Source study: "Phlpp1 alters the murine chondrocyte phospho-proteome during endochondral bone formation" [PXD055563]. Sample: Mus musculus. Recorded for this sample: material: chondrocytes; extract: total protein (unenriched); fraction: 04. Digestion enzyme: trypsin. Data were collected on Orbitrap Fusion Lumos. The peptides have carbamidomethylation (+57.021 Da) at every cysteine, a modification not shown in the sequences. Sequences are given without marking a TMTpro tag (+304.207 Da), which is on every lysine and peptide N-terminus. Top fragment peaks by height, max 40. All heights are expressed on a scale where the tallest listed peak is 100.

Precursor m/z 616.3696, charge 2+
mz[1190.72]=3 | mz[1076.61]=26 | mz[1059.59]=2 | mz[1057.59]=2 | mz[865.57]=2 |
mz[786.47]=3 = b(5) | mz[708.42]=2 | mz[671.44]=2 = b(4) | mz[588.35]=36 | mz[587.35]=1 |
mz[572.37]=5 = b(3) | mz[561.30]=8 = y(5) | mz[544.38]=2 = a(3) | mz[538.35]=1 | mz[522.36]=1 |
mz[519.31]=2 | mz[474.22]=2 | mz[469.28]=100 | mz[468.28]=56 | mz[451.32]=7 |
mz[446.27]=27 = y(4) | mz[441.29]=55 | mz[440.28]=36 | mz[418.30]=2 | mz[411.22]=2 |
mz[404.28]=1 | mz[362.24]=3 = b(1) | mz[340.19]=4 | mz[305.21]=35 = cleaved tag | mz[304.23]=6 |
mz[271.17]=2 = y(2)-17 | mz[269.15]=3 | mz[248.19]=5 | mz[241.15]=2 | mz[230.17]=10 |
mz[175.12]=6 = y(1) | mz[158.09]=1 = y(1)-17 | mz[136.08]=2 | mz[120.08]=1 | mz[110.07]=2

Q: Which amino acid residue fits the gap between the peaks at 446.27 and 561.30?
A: That is a gap of 115.03, so it matches asparagine (N) with deamidation (residue mass 115.03).

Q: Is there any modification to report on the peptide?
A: Yes, it has deamidation on N5.

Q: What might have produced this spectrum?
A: GPLVN[+0.9840]ASLR 0.99

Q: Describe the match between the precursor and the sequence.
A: The theoretical value, m/z 616.3701, yields a relative error of -0.8 ppm.